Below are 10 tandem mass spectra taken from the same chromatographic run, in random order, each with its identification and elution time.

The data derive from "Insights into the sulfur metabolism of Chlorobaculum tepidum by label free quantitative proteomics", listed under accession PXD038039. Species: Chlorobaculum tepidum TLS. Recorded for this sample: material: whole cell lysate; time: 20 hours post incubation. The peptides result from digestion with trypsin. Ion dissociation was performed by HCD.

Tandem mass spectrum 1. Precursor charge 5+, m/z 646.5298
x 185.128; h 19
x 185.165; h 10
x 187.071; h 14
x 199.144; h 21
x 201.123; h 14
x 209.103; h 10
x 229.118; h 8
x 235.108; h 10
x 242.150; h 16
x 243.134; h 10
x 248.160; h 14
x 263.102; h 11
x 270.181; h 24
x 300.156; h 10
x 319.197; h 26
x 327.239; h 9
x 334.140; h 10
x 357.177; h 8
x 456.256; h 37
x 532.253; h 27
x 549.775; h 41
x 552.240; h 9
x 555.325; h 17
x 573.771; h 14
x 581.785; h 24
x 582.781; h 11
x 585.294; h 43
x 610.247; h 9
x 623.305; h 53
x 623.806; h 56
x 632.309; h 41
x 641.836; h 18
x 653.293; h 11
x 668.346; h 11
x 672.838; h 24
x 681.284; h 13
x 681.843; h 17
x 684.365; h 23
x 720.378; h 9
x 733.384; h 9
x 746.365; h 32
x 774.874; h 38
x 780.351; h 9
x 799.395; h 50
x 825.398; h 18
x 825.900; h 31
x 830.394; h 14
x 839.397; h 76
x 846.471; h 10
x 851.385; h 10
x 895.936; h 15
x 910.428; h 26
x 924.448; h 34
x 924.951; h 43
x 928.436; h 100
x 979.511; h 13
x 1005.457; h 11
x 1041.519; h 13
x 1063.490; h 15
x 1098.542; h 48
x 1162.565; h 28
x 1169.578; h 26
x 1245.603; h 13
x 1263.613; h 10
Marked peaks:
928.436	y8
839.397	b15²⁺
623.806	b11-H2O²⁺+i
623.305	b11-H2O²⁺
799.395	y7
1098.542	y10
924.951	b17²⁺+i
585.294	y11²⁺
549.775	y10²⁺
632.309	b11²⁺
774.874	b14²⁺
456.256	y4
924.448	b17²⁺
746.365	b13²⁺
1162.565	b10
532.253	b9²⁺
910.428	y8-H2O
1169.578	y11
319.197	y3
270.181	LGV internal
672.838	b12-H2O²⁺
581.785	b10²⁺
684.365	y6
199.144	b2
185.128	LA internal
641.836	y12²⁺
555.325	y5
681.843	b12²⁺
242.150	LAG internal
1063.490	b9
895.936	b16²⁺
201.123	VT internal
248.160	y2
187.071	EG internal
830.394	b15-H2O²⁺
1041.519	y9
1245.603	b11-H2O
1263.613	b11
243.134	EL internal
209.103	AH internal
300.156	GEL internal
229.118	VE internal
357.177	GELG internal
Likeliest peptide: VVEFAHQHDVTVEGELGVLAGIEDEVHATK, 99%
RT: 165.6 min

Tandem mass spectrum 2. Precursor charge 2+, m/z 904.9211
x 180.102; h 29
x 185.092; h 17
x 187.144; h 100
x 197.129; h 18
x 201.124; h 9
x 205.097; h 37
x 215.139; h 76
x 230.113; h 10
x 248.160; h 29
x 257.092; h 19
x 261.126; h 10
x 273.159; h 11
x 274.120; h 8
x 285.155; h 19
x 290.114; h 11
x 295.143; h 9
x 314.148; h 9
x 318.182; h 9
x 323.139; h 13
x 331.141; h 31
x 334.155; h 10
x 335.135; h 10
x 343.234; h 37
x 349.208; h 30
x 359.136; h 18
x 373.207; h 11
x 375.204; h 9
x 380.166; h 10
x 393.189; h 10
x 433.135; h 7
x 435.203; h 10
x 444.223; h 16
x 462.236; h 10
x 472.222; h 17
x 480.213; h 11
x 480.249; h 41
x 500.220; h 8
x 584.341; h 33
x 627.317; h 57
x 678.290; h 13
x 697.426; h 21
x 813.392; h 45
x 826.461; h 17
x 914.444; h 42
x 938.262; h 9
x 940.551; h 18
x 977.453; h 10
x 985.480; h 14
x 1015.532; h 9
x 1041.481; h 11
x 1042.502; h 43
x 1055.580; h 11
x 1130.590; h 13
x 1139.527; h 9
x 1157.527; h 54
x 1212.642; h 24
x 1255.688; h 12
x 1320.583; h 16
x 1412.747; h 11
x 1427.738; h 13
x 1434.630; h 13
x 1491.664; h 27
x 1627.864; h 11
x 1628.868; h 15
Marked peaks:
627.317	y5
1157.527	y10
813.392	y6
1042.502	y9
914.444	y7
480.249	y4
205.097	b2
349.208	y3
248.160	y2
1491.664	y13
285.155	IGN internal
472.222	b5-NH3
1320.583	y11
985.480	y8
1434.630	y12
462.236	y4-H2O
435.203	TWF internal
335.135	GNY internal
380.166	FMT internal
230.113	GAT internal
1139.527	y10-H2O
318.182	b3
375.204	b4
Likeliest peptide: GFIGNYDGATWFMTTK, 99%
Looks chimeric with: TLIM(ox)STDPAHSLGDSLDIELGPSPVK/3 at m/z 903.79, with b2 215.139, y3 343.234, y6 584.341, y7 697.426, y8 826.461
RT: 154.4 min

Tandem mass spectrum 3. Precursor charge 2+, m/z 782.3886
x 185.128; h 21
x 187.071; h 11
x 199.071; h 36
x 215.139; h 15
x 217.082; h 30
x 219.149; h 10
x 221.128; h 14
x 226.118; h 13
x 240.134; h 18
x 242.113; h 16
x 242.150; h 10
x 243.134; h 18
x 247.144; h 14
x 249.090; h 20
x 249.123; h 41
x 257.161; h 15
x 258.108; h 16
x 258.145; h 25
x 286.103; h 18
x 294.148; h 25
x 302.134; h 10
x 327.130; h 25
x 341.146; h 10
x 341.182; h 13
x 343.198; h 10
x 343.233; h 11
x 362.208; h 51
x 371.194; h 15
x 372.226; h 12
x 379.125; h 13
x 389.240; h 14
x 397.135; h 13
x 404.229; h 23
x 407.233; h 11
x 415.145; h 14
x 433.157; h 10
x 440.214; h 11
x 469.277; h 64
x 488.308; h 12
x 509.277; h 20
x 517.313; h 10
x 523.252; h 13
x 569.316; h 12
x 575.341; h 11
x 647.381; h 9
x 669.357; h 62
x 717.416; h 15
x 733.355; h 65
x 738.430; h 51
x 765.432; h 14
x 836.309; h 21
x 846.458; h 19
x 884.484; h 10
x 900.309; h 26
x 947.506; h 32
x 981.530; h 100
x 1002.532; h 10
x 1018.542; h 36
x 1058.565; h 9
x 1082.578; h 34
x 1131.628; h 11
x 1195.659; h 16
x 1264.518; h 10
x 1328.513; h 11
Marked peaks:
199.071	b2-H2O
1018.542	y10
947.506	y9
217.082	b2
258.145	y2-H2O
846.458	y8
286.103	b3-H2O
717.416	y7
415.145	b4-H2O
389.240	y3
488.308	y4
575.341	y5
1131.628	y11
302.134	ATE internal
433.157	b4
Likeliest peptide: ESSELATEAASVLEK, 99%
RT: 118.9 min

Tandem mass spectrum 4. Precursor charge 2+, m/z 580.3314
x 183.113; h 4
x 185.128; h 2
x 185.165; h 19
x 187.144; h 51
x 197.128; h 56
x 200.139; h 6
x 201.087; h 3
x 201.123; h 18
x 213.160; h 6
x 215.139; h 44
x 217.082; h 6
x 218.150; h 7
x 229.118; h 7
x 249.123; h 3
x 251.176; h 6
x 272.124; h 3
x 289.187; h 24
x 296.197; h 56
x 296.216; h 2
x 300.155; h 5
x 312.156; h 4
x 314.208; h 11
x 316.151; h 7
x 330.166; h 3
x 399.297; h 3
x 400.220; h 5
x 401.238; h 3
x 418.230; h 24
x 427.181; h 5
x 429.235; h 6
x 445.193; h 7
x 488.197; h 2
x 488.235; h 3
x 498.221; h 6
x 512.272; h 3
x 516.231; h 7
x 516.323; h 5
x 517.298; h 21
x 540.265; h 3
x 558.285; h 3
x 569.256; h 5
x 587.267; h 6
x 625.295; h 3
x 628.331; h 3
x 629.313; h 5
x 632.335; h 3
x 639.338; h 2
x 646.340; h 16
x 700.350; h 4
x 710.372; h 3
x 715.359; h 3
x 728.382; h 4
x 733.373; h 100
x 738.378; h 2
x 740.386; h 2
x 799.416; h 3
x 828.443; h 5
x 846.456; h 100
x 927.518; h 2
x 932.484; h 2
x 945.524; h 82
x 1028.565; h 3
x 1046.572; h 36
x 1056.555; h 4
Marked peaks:
733.373	y7
846.456	y8
945.524	y9
296.197	b3-H2O
197.128	b2-H2O
187.144	a2
215.139	b2
1046.572	y10
289.187	y3
418.230	y4
517.298	y5
185.165	VL-CO internal
201.123	y2-NH3
646.340	y6
314.208	b3
316.151	SEV internal
445.193	SEVE internal
218.150	y2
229.118	EV internal
213.160	VL internal
217.082	SE internal
429.235	VLSE internal
200.139	y2-H2O
828.443	y8-H2O
629.313	y6-NH3
400.220	y4-H2O
300.155	VEA internal
312.156	LSE-H2O internal
272.124	EAA internal
628.331	y6-H2O
401.238	TVLS internal
330.166	LSE internal
201.087	EA internal
715.359	y7-H2O
1028.565	y10-H2O
927.518	y9-H2O
Likeliest peptide: ITVLSEVEAAK, 99%
RT: 104.2 min

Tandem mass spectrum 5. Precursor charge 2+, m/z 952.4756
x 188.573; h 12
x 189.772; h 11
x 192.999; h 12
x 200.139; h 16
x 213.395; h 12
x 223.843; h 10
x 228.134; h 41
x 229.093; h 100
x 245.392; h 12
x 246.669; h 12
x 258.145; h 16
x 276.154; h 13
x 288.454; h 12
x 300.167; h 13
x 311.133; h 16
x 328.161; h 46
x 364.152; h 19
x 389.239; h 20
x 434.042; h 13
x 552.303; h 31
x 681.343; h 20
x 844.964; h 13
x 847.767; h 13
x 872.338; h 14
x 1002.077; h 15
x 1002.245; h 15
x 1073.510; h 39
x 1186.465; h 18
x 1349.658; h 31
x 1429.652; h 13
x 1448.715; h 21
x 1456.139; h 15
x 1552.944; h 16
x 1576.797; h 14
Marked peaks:
229.093	b3
328.161	b4
228.134	VQ internal
1073.510	y9
552.303	y4
1349.658	y11
1448.715	y12
389.239	y3
681.343	y5
364.152	YAE internal
311.133	b4-NH3
200.139	VQ-CO internal
258.145	y2-H2O
1576.797	y13
276.154	y2
300.167	a4
Likeliest peptide: NGGVQVYLGTYAEYLEK, 99%
RT: 149.1 min

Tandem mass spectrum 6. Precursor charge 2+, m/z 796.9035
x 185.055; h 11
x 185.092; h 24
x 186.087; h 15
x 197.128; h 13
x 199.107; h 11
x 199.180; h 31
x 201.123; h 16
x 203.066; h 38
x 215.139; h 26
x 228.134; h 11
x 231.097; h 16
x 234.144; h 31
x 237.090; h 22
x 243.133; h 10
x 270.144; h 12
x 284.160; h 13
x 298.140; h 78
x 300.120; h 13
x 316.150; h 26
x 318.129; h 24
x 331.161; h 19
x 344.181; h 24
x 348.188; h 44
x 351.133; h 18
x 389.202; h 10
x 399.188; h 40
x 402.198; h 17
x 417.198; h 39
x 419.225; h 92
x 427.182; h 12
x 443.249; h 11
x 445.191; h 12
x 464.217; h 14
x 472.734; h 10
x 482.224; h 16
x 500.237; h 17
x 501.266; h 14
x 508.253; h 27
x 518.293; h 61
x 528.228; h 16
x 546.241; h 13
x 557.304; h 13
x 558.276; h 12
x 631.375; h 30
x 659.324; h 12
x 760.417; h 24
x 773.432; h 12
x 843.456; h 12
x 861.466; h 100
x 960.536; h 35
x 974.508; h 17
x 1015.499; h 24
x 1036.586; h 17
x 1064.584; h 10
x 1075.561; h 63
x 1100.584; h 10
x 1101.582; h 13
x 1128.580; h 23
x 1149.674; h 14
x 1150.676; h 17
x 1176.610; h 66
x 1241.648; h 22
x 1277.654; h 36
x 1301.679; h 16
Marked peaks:
861.466	y8
419.225	y4
298.140	b3-H2O
1176.610	y11
1075.561	y10
518.293	y5
348.188	y3
399.188	b4-H2O
417.198	b4
203.066	b2
1277.654	y12
960.536	y9
234.144	y2
631.375	y6
215.139	LT internal
316.150	b3
318.129	TTD internal
344.181	TEI internal
760.417	y7
331.161	y3-NH3
500.237	b5-H2O
402.198	y4-NH3
231.097	TE internal
201.123	SL internal
186.087	AN internal
501.266	y5-NH3
197.128	LT-H2O internal
300.120	TTD-H2O internal
843.456	y8-H2O
445.191	DVTE internal
185.055	b2-H2O
443.249	VTEI internal
389.202	a4
243.133	EI internal
Likeliest peptide: DSLTTDVTEIVANSK, 99%
Looks chimeric with: AM(ox)RPSGTLNAIINAM(ox)/2 at m/z 796.40, with y2 237.090, y3 351.133, y4 464.217, b10 1015.499, b11 1128.580
RT: 135.6 min

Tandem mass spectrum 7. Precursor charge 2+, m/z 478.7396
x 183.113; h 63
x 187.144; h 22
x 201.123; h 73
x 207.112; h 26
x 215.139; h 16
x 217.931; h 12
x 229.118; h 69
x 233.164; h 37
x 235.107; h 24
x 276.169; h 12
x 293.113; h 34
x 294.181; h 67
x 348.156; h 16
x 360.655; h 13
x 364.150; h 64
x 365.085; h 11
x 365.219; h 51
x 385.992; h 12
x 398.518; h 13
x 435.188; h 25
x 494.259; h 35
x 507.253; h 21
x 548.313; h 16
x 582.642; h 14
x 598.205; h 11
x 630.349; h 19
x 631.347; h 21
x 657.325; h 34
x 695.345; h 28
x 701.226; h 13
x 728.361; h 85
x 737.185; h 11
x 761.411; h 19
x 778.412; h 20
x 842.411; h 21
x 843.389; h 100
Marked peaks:
843.389	y7
728.361	y6
201.123	a2
229.118	b2
294.181	y2
364.150	AYE internal
365.219	y3
494.259	y4
293.113	YE internal
657.325	y5
207.112	AY-CO internal
435.188	AYEA internal
235.107	AY internal
348.156	EAF internal
276.169	y2-H2O
Likeliest peptide: LDAYEAFK, 99%
RT: 84.5 min

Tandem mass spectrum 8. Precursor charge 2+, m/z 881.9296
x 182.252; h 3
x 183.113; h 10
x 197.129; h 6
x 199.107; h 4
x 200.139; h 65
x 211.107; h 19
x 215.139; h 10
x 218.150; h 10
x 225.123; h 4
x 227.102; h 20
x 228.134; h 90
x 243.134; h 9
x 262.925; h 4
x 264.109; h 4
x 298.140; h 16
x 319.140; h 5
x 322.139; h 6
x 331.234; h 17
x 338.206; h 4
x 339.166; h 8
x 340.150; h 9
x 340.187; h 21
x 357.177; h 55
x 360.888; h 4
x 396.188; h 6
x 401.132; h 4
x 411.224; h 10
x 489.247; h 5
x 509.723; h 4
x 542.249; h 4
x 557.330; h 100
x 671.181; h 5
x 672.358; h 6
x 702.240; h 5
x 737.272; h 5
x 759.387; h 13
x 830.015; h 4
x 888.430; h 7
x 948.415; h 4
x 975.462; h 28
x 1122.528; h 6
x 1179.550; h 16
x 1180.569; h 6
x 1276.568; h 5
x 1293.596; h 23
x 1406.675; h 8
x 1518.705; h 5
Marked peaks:
557.330	y5
228.134	b2
200.139	a2
357.177	b3
975.462	y9
1293.596	y12
340.187	PEL internal
227.102	PE internal
211.107	b2-NH3
331.234	y3
1179.550	y11
759.387	y7
218.150	y2
215.139	LE-CO internal
411.224	PELA internal
340.150	b3-NH3
243.134	LE internal
1406.675	y13
339.166	b3-H2O
888.430	y8
1122.528	y10
672.358	y6
1518.705	y14-NH3
319.140	NGF internal
1276.568	y12-NH3
199.107	PE-CO internal
225.123	LE-H2O internal
Likeliest peptide: NLEINGFSESDPELAK, 99%
RT: 113.6 min

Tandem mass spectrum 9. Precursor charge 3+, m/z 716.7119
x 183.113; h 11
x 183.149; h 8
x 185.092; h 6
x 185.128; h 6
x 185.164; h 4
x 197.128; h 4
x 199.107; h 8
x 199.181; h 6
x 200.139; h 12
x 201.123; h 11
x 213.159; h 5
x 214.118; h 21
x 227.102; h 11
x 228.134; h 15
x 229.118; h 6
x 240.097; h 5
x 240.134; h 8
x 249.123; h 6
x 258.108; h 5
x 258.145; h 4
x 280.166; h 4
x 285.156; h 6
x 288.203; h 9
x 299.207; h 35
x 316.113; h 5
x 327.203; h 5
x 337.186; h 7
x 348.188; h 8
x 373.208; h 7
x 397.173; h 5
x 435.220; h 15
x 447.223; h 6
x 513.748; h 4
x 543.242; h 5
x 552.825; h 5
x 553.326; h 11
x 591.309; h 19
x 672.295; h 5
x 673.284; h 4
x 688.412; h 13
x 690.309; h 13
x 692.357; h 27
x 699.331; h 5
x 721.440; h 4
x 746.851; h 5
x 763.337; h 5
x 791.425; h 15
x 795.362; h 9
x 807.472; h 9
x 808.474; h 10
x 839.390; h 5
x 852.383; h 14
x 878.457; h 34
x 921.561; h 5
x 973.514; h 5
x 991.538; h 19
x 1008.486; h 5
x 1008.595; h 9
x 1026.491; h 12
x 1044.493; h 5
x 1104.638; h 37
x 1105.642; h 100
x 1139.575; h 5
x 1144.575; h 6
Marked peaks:
878.457	y10
692.357	y8
991.538	y11
591.309	y7
791.425	y9
435.220	y5
228.134	b2
690.309	b6
200.139	a2
1026.491	b10-H2O
240.134	LGS-H2O internal
348.188	y4
1044.493	b10
1139.575	b11-H2O
543.242	b5
316.113	DAE internal
397.173	b4-NH3
672.295	b6-H2O
673.284	b6-NH3
258.145	LGS internal
Likeliest peptide: QVDAEFPLGSLISVTGVSGSGK, 99%
Looks chimeric with: VGGIPSLSFLIATR/2 at m/z 715.92, with b3 214.118, b4 327.203, y7 807.472, y10 1104.638
RT: 171.4 min

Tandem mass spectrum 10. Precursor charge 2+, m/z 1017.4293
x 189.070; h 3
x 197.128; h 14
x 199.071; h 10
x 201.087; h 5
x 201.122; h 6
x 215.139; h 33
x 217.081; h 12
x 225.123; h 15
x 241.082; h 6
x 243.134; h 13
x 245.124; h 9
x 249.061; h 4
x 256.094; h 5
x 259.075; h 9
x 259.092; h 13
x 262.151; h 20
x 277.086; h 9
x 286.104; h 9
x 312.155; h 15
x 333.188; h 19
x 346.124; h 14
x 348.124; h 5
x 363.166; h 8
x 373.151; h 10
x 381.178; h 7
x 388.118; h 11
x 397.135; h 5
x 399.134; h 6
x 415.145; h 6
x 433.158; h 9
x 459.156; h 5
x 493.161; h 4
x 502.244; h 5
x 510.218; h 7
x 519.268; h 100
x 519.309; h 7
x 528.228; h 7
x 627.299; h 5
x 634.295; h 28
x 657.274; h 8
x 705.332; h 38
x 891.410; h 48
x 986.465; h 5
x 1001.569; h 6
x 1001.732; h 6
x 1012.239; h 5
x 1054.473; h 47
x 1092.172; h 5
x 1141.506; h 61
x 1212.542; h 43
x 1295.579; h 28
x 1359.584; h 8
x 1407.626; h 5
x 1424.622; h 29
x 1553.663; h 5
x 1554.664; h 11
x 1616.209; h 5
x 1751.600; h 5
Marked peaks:
519.268	y4
1141.506	y9
891.410	y7
1054.473	y8
1212.542	y10
705.332	y6
215.139	a2
1424.622	y12-CH4SO
634.295	y5
1295.579	y11-CH4SO
262.151	y2
333.188	y3
312.155	b3-H2O
225.123	b2-H2O
346.124	SEE internal
259.092	EE internal
243.134	b2
217.081	SE internal
373.151	WAD internal
199.071	SE-H2O internal
259.075	EM(ox)-H2O internal
277.086	EM(ox) internal
245.124	y2-NH3
433.158	SSEE internal
1359.584	y11
657.274	b6-H2O
528.228	b5-H2O
201.122	LS internal
241.082	EE-H2O internal
1553.663	y13-CH4SO
348.124	EM(ox)A internal
502.244	y4-NH3
493.161	SEEM(ox) internal
Likeliest peptide: ELSSEEM(ox)ASYWADWASR, 99%
RT: 129.6 min